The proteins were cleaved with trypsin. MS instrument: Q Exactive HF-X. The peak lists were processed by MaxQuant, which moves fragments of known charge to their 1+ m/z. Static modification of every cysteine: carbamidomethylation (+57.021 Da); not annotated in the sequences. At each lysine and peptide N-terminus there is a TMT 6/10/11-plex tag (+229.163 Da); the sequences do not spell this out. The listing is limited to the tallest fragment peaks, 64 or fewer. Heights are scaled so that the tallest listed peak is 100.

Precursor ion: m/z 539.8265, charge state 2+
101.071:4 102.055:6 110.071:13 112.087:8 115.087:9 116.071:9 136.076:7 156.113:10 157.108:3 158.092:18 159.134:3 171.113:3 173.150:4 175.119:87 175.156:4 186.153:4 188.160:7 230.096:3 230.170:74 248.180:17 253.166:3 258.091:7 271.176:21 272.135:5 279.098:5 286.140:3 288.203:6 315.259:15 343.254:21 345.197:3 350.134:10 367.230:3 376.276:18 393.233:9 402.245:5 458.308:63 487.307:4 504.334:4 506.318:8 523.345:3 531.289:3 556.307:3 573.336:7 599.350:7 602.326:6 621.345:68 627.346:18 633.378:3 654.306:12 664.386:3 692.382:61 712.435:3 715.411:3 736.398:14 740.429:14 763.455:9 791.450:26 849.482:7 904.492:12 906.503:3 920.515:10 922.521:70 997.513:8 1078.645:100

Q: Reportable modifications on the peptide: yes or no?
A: No, nothing to report.

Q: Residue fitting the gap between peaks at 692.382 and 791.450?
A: Gap: 99.068 | Match: valine (V) | Residue mass: 99.068

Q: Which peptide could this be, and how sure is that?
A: LYDAVLR (0.99)

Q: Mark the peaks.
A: 1078.65 is precursor | 175.12 is y1 | 230.17 is tag ion | 621.35 is b3 | 458.31 is y4 | 692.38 is b4 | 791.45 is b5 | 271.18 is y2-NH3 | 343.25 is b1 | 158.09 is y1-NH3 | 315.26 is a1 | 736.40 is y6 | 350.13 is int(YDA) | 763.46 is a5 | 506.32 is b2 | 112.09 is Imm-R-NH3 | 136.08 is Imm-Y | 573.34 is y5 | 288.20 is y2 | 279.10 is int(YD) | 171.11 is int(AV) | 664.39 is a4 | 556.31 is y5-NH3 | 286.14 is int(DAV) | 157.11 is y1-H2O

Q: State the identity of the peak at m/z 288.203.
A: The m/z 288.203 peak is y2, meaning the last 2 residues (LR), charge 1+.

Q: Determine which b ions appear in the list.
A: b1, b2, b3, b4 and b5.

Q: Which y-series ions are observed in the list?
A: y1, y2, y4, y5 and y6.

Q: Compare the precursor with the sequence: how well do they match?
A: The calculated m/z is 539.8265, so the error is -0.1 ppm.